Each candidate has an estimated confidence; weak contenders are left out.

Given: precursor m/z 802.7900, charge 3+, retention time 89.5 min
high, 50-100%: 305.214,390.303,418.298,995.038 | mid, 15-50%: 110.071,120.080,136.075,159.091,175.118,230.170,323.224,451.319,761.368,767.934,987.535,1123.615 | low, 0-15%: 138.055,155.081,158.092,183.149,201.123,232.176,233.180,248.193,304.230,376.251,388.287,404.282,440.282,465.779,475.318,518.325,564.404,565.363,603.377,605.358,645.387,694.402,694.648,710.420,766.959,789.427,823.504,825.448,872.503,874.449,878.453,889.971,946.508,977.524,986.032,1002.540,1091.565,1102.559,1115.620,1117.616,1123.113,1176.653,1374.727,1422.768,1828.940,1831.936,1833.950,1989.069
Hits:
  [TMTpro]-IPIEDK[TMTpro]DLINTANWR	99%
Calculated mass: 2405.3564 Da
Precursor mass error: -3.4 ppm
Explained intensity: 54%
Bond coverage: 10 of 14
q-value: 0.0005
Source protein: Desmocollin-3 (DSC3, Q14574)
Precursor neutral mass: 2405.348 Da
Annotation: b1 (418.298) | y14(2+) (995.038) | a1 (390.303) | intact tag (305.214) | y8 (987.535) | y1 (175.118) | y10(2+) (767.934) | y6 (761.368) | imm. W (159.091) | y7 (874.449) | y9 (1102.559) | b7(2+) (710.420) | b8(2+) (766.959) | b5 (872.503) | int. PIEDK[TMTpro]D (1002.540) | y11(2+) (825.448) | y14 (1989.069) | y14-18(2+) (986.032) | y12(2+) (889.971) | b9(2+) (823.504) | y1-17 (158.092) | y13(2+) (946.508)

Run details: Biological source: Homo sapiens. Proteolytic enzyme: trypsin. Tandem mass spectra were obtained on Orbitrap Exploris 480 by means of HCD fragmentation.